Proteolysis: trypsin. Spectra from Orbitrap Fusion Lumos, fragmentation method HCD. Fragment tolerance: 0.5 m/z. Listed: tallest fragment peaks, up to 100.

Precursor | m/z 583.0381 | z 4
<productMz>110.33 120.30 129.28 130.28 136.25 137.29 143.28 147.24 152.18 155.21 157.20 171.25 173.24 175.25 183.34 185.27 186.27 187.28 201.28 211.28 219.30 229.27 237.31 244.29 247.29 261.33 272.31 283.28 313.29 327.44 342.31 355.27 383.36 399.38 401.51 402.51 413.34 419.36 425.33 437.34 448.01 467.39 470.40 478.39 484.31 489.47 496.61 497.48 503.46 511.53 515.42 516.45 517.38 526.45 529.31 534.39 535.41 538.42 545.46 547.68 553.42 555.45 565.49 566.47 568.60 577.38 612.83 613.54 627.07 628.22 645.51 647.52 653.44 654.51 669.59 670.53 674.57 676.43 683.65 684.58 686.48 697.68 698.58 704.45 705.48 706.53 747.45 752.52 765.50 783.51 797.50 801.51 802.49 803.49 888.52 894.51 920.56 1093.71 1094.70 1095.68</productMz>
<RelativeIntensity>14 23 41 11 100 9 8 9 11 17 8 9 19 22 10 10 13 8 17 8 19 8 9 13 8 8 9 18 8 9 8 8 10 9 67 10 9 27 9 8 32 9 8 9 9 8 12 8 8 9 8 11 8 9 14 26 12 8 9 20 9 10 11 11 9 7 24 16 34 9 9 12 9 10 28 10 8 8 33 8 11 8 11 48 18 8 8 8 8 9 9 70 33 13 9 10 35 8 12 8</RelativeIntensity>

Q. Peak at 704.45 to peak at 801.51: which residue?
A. Observed difference: 97.06. Matching residue: proline (P). Residue mass: 97.05.

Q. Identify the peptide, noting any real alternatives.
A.
  SDKFGEGRDPYLYPGLDIMR: 0.99

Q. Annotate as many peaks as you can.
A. 175.25 -> y1 | 419.36 -> y3 | 534.39 -> y4 | 647.52 -> y5 | 704.45 -> y6 | 801.51 -> y7 | 401.51 -> y7(2+) | 669.59 -> y11(2+) | 478.39 -> b4 | 545.46 -> b10(2+) | 627.07 -> b11(2+) | 683.65 -> b12(2+) | 157.20 -> y1-H2O | 686.48 -> y6-H2O | 783.51 -> y7-H2O | 313.29 -> b3-H2O | 674.57 -> b12-H2O(2+) | 120.30 -> F immonium | 136.25 -> Y immonium | 705.48 -> y6 iso1 | 802.49 -> y7 iso1

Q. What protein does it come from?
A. Probable protein adenylyltransferase Fic (fic, P20605), residues 2 to 21.

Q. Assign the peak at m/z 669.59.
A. The m/z 669.59 peak is y11(2+), meaning the last 11 residues (PYLYPGLDIMR), charge 2+.

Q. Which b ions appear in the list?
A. b4, b10, b11 and b12.